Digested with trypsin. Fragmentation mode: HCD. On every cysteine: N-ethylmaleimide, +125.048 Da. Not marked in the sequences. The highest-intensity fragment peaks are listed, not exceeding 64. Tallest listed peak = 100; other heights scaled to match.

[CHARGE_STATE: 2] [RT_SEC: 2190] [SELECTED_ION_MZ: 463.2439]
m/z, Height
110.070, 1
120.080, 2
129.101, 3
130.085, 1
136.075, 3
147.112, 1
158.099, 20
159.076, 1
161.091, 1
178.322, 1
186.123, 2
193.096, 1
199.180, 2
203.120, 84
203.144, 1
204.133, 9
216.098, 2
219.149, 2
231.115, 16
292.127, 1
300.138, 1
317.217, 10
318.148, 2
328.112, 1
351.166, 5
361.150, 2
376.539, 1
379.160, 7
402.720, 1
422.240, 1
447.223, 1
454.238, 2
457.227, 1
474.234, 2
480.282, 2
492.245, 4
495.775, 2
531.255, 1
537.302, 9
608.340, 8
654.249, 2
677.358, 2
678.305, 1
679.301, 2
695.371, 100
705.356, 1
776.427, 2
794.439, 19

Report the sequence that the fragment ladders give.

Precursor neutral mass is 924.473 Da (m/z 463.2439, charge state 2+).

y ions: C-terminus first, starting mass water plus a proton (19.018):
y1 147.112: +128.094 = K
y2 204.133: +57.021 = G
y3 317.217: +113.084 = L/I
y4 480.282: +163.065 = Y
y5 537.302: +57.020 = G
y6 608.340: +71.038 = A
y7 695.371: +87.031 = S
y8 794.439: +99.068 = V
Final y -> MH+: 131.04 = M

b ions, from the N-terminus, starting at a proton (1.007):
b2 231.115: +230.108 = a mass that would fit E + T, or M + V
b3 318.148: +87.033 = S

For the matched peptide, MVSAGYLGK, the calculated mass is 924.474 Da. Caveat: nothing in these steps tells L from I.

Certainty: 99%
Ions assigned:
129.101  y1-H2O
130.085  y1-NH3
136.075  imm. Y
147.112  y1
159.076  int. SA
186.123  y2-H2O
203.120  a2
204.133  y2
216.098  int. SAG
231.115  b2
292.127  int. AGY
300.138  b3-H2O
317.217  y3
318.148  b3
379.160  int. SAGY
454.238  p-H2O++
480.282  y4
537.302  y5
608.340  y6
677.358  y7-H2O
695.371  y7
776.427  y8-H2O
794.439  y8